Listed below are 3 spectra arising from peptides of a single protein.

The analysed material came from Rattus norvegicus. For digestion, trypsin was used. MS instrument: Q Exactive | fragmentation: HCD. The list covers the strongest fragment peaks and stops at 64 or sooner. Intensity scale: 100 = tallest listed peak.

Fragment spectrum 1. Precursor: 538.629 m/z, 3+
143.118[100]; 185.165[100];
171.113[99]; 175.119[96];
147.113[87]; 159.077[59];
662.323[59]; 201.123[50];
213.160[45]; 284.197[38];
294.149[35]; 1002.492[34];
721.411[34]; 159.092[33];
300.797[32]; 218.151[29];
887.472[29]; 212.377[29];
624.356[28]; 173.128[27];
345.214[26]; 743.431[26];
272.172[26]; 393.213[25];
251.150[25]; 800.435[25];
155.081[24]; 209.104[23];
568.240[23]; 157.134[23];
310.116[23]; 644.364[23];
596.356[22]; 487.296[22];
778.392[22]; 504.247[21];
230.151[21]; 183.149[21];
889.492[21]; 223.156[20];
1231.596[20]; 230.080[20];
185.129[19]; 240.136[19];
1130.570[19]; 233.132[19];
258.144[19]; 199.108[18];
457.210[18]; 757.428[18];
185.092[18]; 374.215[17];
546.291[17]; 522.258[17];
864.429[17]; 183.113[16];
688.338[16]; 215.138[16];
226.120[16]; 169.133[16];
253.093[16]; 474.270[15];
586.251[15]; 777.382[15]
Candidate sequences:
* AVLVTGADSGFGHALAK: 0.99
Explained peaks:
a2	143.118
b2	171.113
y1	147.113
y2-NH3	201.123
b3	284.197
y10	1002.492
y2	218.151
y9	887.472
y7	743.431
y8	800.435
y6	596.356
y13	1231.596
internal-VTG-H2O	240.136
y12	1130.570
internal-VTG	258.144

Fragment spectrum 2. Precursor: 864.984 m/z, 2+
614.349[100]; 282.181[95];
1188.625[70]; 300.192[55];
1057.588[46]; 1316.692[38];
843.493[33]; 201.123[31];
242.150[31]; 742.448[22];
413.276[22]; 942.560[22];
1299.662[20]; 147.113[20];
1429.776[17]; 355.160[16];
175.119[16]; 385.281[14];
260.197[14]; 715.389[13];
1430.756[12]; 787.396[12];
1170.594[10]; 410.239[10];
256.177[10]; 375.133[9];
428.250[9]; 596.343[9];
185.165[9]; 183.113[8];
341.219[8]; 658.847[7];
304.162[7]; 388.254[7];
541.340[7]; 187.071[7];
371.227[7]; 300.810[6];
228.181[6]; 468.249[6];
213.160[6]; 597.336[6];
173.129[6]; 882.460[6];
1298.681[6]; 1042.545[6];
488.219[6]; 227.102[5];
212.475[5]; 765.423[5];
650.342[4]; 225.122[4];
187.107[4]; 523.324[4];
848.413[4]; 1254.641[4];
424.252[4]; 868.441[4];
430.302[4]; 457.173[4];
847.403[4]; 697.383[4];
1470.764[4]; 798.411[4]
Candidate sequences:
* LSVLQMDVTKPEQIK: 0.99
Explained peaks:
y5	614.349
b3-H2O	282.181
y10	1188.625
b3	300.192
y9	1057.588
y11	1316.692
y7	843.493
b2	201.123
internal-LQ	242.150
y6	742.448
b4	413.276
y8	942.560
y11-NH3	1299.662
y1	147.113
y12	1429.776
internal-PEQ	355.160
a4	385.281
y2	260.197
y12++	715.389
b7	787.396
internal-QMD	375.133
internal-SVLQ	428.250
y5-H2O	596.343
internal-VL-CO	185.165
b2-H2O	183.113
internal-VLQ	341.219
y11++	658.847
y3	388.254
y3-NH3	371.227
internal-PEQI	468.249
internal-VL	213.160
a2	173.129
y11-H2O	1298.681
internal-LQMD	488.219
internal-PE	227.102
internal-SV	187.107
b5-H2O	523.324

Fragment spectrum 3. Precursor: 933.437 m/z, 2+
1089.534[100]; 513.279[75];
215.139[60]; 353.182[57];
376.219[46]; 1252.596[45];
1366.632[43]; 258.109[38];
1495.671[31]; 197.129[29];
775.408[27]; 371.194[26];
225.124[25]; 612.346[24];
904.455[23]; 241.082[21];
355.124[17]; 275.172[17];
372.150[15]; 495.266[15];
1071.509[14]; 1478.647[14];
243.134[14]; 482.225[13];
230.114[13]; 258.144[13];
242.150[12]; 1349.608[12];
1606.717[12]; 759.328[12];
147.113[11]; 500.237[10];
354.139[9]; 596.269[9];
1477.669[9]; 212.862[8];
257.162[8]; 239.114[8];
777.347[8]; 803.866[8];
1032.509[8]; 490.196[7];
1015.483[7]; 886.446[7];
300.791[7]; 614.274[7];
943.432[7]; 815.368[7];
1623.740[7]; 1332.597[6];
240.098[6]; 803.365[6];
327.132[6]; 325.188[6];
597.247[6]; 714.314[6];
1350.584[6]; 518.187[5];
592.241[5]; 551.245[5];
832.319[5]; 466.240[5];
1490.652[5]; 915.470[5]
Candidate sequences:
* EIQENYGQEYVHTQK: 0.99
Explained peaks:
y9	1089.534
y4	513.279
a2	215.139
b3-H2O	353.182
y3	376.219
y10	1252.596
y11	1366.632
internal-QE	258.109
y12	1495.671
y6	775.408
b3	371.194
b2-H2O	225.124
y5	612.346
y7	904.455
y2	275.172
internal-QEN	372.150
y4-H2O	495.266
y9-H2O	1071.509
y12-NH3	1478.647
b2	243.134
b4-H2O	482.225
internal-TQ	230.114
y2-NH3	258.144
internal-IQ	242.150
y11-NH3	1349.608
y13-NH3	1606.717
b6-H2O	759.328
y1	147.113
b4	500.237
internal-QEN-H2O	354.139
b5-H2O	596.269
y12-H2O	1477.669
y2-H2O	257.162
internal-HT	239.114
b6	777.347
y13-NH3++	803.866
y8	1032.509
y8-NH3	1015.483
y7-H2O	886.446
b5	614.274
y13	1623.740
internal-QE-H2O	240.098
y13-H2O++	803.365
b5-NH3	597.247
internal-VHTQ	466.240
b12	1490.652

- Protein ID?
  Estradiol 17-beta-dehydrogenase 2 (Hsd17b2, Q62730).

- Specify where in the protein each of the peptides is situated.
  AVLVTGADSGFGHALAK (85-101), LSVLQMDVTKPEQIK (133-147), EIQENYGQEYVHTQK (291-305).

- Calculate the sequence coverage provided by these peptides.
  In residues: 47 of 381, or 12%.